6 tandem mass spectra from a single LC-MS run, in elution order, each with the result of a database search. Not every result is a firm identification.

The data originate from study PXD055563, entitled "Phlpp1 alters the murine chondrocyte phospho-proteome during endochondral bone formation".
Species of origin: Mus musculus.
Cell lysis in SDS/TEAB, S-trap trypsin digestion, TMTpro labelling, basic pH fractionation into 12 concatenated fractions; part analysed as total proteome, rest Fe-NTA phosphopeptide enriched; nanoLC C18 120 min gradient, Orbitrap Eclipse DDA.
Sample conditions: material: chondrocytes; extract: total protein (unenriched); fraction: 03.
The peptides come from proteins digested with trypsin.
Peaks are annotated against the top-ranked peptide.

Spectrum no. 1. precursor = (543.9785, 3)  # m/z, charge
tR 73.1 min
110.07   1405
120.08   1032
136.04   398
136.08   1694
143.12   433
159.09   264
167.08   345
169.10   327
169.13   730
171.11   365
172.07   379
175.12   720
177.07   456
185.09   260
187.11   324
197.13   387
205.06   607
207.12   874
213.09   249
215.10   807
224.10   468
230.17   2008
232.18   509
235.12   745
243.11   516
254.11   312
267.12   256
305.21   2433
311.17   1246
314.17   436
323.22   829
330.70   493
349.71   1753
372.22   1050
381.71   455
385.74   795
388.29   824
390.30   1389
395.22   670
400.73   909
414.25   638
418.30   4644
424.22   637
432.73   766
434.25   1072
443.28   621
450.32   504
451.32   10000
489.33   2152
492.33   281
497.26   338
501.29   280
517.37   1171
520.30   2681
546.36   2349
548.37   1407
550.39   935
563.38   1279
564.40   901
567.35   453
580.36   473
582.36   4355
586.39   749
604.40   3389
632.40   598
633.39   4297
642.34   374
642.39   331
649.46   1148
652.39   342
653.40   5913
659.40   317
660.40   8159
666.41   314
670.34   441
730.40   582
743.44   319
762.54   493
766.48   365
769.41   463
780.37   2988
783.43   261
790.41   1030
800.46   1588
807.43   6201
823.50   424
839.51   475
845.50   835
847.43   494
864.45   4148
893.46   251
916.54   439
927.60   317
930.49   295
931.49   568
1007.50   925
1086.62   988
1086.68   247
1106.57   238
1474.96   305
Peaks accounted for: 451.32 -> y1, 582.36 -> y2, 653.40 -> y3, 766.48 -> y4, 823.50 -> y5, 418.30 -> b1, 489.33 -> b2, 546.36 -> b3, 660.40 -> b4, 807.43 -> b5, 864.45 -> b6, 642.39 -> b4-H2O, 743.44 -> b5-CH4SO, 790.41 -> b5-NH3, 800.46 -> b6-CH4SO, 847.43 -> b6-NH3, 390.30 -> a1, 632.40 -> a4, 143.12 -> GL-CO internal, 171.11 -> GL internal, 172.07 -> GN internal, 177.07 -> M[Oxidation]G-CO internal, 205.06 -> M[Oxidation]G internal, 243.11 -> AGN internal, 305.21 -> tag ion
Rank 1: [TMTpro]-IAGNM[Oxidation]GLAMK[TMTpro] (0.90)

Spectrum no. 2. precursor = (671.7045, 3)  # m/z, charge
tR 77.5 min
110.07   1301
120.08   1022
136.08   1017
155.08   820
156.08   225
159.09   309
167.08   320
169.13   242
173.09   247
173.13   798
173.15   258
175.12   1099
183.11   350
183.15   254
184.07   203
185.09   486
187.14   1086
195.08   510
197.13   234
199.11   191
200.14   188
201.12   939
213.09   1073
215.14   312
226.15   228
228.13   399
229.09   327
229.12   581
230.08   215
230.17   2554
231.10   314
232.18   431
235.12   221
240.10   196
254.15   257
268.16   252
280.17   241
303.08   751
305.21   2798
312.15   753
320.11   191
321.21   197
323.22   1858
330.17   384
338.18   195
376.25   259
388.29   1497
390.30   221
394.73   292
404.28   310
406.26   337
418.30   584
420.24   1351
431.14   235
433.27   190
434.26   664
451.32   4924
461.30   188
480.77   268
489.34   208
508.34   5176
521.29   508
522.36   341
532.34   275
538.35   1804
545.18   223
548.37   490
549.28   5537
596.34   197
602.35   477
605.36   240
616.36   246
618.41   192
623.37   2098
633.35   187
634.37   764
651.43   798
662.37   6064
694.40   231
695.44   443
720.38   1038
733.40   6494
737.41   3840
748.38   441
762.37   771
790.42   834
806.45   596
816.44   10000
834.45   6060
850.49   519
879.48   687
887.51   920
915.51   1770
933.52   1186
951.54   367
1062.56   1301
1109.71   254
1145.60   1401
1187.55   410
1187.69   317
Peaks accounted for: 451.32 -> y1, 508.34 -> y2, 623.37 -> y3, 737.41 -> y4, 850.49 -> y5, 951.54 -> y6, 420.24 -> b1, 549.28 -> b2, 662.37 -> b3, 733.40 -> b4, 834.45 -> b5, 933.52 -> b6, 1062.56 -> b7, 605.36 -> y3-H2O, 720.38 -> y4-NH3, 816.44 -> b5-H2O, 915.51 -> b6-H2O, 1145.60 -> b8-H2O, 521.29 -> a2, 634.37 -> a3, 806.45 -> a5, 155.08 -> AT-H2O internal, 173.09 -> AT internal, 173.13 -> TV-CO internal, 183.11 -> TV-H2O internal, 187.14 -> TI-CO internal, 197.13 -> TI-H2O internal, 200.14 -> IN-CO internal, 201.12 -> TV internal, 213.09 -> ET-H2O internal, 215.14 -> TI internal, 228.13 -> IN internal, 229.12 -> VE internal, 230.08 -> NN[Deamidated] internal, 231.10 -> ET internal, 312.15 -> TVE-H2O internal, 330.17 -> TVE internal, 305.21 -> tag ion
Rank 1: [TMTpro]-DEIATVETINN[Deamidated]GK[TMTpro] (0.99)

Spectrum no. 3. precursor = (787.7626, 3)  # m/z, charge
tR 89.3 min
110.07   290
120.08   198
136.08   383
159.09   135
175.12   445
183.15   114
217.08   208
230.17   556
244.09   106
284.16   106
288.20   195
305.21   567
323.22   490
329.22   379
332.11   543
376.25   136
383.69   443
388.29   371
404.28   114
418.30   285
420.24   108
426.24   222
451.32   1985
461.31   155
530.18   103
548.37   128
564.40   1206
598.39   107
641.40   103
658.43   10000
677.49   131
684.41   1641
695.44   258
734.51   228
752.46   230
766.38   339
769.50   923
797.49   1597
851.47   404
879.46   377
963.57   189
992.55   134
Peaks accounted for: 451.32 -> y1, 564.40 -> y2, 677.49 -> y3, 734.51 -> y4, 963.57 -> y6, 461.31 -> b1, 766.38 -> b4, 383.69 -> b4(2+), 879.46 -> b5, 992.55 -> b6, 851.47 -> a5, 136.08 -> imm(Y), 305.21 -> tag ion
Rank 1: [TMTpro]-RGPC[Trioxidation]IIYNEDNGIIK[TMTpro] (0.85)

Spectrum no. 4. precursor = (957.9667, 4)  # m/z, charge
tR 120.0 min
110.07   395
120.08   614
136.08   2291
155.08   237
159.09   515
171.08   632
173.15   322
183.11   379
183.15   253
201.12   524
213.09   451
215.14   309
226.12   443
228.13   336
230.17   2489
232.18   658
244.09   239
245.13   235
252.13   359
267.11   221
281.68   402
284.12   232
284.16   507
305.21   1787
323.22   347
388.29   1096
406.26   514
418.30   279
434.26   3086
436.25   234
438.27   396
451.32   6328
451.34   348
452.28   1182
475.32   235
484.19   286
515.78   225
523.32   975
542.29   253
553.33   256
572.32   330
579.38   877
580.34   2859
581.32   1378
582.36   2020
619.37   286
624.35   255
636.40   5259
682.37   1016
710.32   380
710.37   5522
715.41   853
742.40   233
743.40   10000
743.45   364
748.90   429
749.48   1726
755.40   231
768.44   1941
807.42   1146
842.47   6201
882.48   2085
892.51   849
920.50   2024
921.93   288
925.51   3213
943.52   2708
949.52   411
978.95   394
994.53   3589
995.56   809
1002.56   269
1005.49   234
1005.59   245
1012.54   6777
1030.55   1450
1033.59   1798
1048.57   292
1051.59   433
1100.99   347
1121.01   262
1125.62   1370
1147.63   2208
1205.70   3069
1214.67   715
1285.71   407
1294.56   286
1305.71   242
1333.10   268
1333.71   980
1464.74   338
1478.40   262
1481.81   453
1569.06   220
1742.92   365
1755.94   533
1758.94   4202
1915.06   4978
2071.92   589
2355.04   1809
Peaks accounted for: 451.32 -> y1, 579.38 -> y2, 636.40 -> y3, 749.48 -> y4, 978.95 -> y15(2+), 2071.92 -> y16, 1100.99 -> y17(2+), 452.28 -> b1, 523.32 -> b2, 580.34 -> b3, 743.40 -> b4, 842.47 -> b5, 943.52 -> b6, 1030.55 -> b7, 1214.67 -> b9, 1285.71 -> b10, 2355.04 -> b19, 281.68 -> y2-NH3(2+), 619.37 -> y3-NH3, 925.51 -> b6-H2O, 1012.54 -> b7-H2O, 1125.62 -> b8-H2O, 715.41 -> a4, 1002.56 -> a7, 183.11 -> VT-H2O internal, 201.12 -> VT internal, 120.08 -> imm(F), 136.08 -> imm(Y), 305.21 -> tag ion
Rank 1: [TMTpro]-FAGYVTSIAATELEDDDDDYSSSTSLLGQK[TMTpro] plus a sodium ion in place of a proton (+21.982 Da), site not determined (0.90)

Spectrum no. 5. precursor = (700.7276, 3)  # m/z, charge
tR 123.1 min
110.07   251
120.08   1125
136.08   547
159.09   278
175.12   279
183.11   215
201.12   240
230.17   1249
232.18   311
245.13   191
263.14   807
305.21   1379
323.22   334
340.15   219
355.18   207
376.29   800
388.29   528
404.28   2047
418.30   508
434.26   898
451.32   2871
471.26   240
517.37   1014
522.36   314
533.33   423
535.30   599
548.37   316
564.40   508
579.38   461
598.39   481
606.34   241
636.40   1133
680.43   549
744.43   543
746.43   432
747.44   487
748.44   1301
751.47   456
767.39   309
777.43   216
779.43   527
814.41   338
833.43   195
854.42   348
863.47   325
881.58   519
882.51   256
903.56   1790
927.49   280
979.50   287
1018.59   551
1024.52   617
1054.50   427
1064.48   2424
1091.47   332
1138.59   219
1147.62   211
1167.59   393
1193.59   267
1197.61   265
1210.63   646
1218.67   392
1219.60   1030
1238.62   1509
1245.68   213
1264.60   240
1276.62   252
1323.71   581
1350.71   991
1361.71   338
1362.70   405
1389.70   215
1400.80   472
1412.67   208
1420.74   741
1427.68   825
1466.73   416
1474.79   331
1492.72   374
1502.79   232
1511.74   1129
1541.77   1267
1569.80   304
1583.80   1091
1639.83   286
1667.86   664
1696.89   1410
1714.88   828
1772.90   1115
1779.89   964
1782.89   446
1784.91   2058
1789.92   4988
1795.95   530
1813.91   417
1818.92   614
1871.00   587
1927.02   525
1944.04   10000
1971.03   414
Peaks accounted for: 451.32 -> y1, 598.39 -> y2, 881.58 -> y5, 1018.59 -> y6, 1147.62 -> y7, 1218.67 -> y8, 1420.74 -> y10, 1583.80 -> y11, 1696.89 -> y12, 404.28 -> b1, 517.37 -> b2, 680.43 -> b3, 751.47 -> b4, 882.51 -> b5, 1219.60 -> b8, 1276.62 -> b9, 1389.70 -> b10, 1502.79 -> b11, 376.29 -> a1, 1361.71 -> a10, 1474.79 -> a11, 120.08 -> imm(F), 136.08 -> imm(Y), 305.21 -> tag ion, 1362.70 -> a10 isotope
Rank 1: [TMTpro]-VIYAMAEDGLLFK[TMTpro] with a sodium ion in place of a proton (+21.982 Da); the site is not settled (0.90)

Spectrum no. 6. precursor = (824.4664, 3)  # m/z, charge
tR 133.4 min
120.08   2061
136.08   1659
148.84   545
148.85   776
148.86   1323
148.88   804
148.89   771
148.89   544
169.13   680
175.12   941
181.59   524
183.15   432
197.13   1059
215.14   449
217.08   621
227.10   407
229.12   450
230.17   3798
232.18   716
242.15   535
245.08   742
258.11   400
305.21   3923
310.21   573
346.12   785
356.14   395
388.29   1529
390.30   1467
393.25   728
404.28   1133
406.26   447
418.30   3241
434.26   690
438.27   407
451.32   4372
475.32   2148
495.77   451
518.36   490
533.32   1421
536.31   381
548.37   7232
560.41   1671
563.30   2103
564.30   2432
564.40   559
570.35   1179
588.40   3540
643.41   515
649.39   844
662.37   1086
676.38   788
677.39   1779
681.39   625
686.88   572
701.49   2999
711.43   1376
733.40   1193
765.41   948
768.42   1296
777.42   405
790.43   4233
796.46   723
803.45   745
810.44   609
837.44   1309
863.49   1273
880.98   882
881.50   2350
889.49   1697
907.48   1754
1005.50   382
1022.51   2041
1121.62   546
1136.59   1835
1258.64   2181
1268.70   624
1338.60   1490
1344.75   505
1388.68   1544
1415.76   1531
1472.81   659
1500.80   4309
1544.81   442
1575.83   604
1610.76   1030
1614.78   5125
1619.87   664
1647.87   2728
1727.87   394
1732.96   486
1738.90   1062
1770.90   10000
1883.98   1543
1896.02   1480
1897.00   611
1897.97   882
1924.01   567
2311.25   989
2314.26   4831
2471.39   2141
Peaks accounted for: none made
Rank 1: unassigned